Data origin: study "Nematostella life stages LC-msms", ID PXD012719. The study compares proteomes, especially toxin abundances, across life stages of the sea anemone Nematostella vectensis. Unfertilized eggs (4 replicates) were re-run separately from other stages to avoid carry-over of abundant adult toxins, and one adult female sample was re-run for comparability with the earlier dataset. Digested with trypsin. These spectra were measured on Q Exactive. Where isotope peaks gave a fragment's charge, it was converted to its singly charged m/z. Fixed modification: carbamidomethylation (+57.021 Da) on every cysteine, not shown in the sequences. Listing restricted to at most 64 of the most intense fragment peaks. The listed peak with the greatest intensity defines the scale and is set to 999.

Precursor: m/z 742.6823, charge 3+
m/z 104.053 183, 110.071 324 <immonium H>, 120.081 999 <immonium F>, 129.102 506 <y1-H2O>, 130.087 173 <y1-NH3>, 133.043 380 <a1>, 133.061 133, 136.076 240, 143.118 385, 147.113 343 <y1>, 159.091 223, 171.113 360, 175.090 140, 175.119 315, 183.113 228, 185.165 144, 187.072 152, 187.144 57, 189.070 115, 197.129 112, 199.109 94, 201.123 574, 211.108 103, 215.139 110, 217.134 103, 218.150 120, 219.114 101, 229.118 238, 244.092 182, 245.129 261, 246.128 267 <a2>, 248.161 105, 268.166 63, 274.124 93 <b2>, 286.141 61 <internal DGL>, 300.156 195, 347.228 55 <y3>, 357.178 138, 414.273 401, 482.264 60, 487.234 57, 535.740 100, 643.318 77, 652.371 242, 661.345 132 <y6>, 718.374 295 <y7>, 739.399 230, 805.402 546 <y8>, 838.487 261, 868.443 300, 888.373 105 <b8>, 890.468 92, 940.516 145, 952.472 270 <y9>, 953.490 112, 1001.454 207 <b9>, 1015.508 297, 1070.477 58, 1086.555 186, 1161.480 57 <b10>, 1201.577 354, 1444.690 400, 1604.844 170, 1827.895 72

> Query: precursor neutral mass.
2225.025 Da, from (m/z − 1.00728) × 3.

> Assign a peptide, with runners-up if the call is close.
CIGFHTDGLCLFSGAQDSLK (prob. 0.99)